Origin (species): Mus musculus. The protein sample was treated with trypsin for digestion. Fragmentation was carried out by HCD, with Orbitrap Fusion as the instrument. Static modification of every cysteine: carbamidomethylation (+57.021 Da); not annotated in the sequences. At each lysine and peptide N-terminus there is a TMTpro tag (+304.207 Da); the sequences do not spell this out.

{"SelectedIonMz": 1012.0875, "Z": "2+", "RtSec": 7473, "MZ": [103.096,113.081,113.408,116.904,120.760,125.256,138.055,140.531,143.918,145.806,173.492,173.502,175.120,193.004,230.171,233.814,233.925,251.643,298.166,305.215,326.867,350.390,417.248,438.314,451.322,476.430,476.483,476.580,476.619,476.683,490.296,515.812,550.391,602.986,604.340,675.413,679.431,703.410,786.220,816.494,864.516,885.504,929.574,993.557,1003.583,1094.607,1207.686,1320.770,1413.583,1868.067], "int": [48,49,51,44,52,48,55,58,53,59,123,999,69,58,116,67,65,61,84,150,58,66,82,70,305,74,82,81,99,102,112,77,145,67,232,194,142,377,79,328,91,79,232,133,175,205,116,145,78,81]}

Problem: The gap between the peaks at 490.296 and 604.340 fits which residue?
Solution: Observed difference: 114.044. Matching residue: asparagine (N). Residue mass: 114.043.

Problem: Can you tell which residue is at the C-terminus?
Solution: Lysine, symbol K.

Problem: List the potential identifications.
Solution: {"GQNVLLTENAEVK": 0.99}

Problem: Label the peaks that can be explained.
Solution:
mz,ion
703.410,b4
816.494,b5
451.322,y1
929.574,b6
604.340,b3
1094.607,y7
675.413,a4
1003.583,precursor-NH3^2+
305.215,cleaved tag
550.391,y2
1320.770,y9
679.431,y3
993.557,y6
1207.686,y8
490.296,b2
864.516,y5